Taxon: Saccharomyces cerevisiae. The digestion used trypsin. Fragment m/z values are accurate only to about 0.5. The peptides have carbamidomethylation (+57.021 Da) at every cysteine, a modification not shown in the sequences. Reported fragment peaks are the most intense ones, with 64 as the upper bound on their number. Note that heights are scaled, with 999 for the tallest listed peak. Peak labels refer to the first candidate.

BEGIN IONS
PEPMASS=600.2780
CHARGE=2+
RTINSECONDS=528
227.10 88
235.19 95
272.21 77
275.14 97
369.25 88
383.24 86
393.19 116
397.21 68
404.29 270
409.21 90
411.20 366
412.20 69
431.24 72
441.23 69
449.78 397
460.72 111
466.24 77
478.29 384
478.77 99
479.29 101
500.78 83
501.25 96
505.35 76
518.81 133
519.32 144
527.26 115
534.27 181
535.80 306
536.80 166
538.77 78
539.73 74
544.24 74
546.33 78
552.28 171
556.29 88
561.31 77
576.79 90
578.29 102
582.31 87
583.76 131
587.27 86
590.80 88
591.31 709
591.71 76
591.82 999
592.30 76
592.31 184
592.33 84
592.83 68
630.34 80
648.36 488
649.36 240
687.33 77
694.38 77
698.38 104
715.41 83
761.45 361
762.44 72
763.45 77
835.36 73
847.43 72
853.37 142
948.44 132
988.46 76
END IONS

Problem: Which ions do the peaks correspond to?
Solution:
y4	404.29
y5	519.32
y6	648.36
y7	761.45
y8^2	449.78
y9^2	478.29
y10^2	535.80
b5	552.28
b8	853.37
y6-H2O	630.34
b2-H2O	227.10
b5-H2O	534.27
b8-H2O	835.36
b9-H2O	948.44
a4	411.20
precursor-H2O^2	591.31
y6+i	649.36
y7+i	762.44

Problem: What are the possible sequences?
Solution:
- EDGHLEDGLSK 99%